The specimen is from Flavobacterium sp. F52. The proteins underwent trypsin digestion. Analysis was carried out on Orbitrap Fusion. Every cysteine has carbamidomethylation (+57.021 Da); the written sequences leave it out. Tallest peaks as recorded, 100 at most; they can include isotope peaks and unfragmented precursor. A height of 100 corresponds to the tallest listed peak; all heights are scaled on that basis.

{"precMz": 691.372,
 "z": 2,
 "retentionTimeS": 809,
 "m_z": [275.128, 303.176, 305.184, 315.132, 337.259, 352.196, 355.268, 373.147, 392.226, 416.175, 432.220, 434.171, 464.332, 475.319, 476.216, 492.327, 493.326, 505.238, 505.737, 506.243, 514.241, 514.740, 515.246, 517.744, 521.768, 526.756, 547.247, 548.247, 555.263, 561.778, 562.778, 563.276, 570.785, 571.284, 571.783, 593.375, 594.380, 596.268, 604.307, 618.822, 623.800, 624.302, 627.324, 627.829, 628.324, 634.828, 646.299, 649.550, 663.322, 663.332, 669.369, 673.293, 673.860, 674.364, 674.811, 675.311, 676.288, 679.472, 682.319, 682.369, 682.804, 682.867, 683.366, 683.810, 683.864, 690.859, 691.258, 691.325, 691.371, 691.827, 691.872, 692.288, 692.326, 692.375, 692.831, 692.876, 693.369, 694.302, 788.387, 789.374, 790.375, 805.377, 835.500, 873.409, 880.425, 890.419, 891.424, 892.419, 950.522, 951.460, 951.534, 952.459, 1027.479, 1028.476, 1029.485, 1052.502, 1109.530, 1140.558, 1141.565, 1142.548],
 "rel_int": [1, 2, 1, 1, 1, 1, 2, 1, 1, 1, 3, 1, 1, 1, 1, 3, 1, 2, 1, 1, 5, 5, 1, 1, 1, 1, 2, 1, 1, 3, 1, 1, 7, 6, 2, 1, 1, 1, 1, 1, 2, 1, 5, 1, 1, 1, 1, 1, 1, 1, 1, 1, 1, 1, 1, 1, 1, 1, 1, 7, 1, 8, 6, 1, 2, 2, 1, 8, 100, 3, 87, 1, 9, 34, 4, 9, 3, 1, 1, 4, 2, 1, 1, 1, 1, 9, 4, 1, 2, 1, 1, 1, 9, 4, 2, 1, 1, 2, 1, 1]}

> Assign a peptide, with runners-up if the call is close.
KIIHTLEDEQR (99%)

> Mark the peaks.
| m/z | ion |
|---|---|
| 303.176 | y2 |
| 337.259 | b3-H2O |
| 352.196 | internal-IHT |
| 355.268 | b3 |
| 432.220 | y3 |
| 464.332 | a4 |
| 492.327 | b4 |
| 493.326 | b4 M+1 |
| 505.238 | y8-H2O++ |
| 505.737 | y8-H2O++ M+1 |
| 506.243 | y8-H2O++ M+2 |
| 514.241 | y8++ |
| 514.740 | y8++ M+1 |
| 515.246 | y8++ M+2 |
| 547.247 | y4 |
| 561.778 | y9-H2O++ |
| 570.785 | y9++ |
| 571.284 | y9++ M+1 |
| 571.783 | y9++ M+2 |
| 593.375 | b5 |
| 594.380 | b5 M+1 |
| 618.822 | y10-NH3++ |
| 627.324 | y10++ |
| 627.829 | y10++ M+1 |
| 676.288 | y5 |
| 682.369 | parent-H2O++ |
| 682.867 | parent-NH3++ |
| 683.366 | parent-NH3++ M+1 |
| 683.864 | parent-NH3++ M+2 |
| 691.371 | parent++ |
| 691.872 | parent++ M+1 |
| 692.375 | parent++ M+2 |
| 692.876 | parent++ M+3 |
| 789.374 | y6 |
| 790.375 | y6 M+1 |
| 835.500 | b7 |
| 890.419 | y7 |
| 891.424 | y7 M+1 |
| 892.419 | y7 M+2 |
| 950.522 | b8 |
| 1027.479 | y8 |
| 1028.476 | y8 M+1 |
| 1029.485 | y8 M+2 |
| 1140.558 | y9 |
| 1141.565 | y9 M+1 |

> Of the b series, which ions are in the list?
b3, b4, b5, b7 and b8.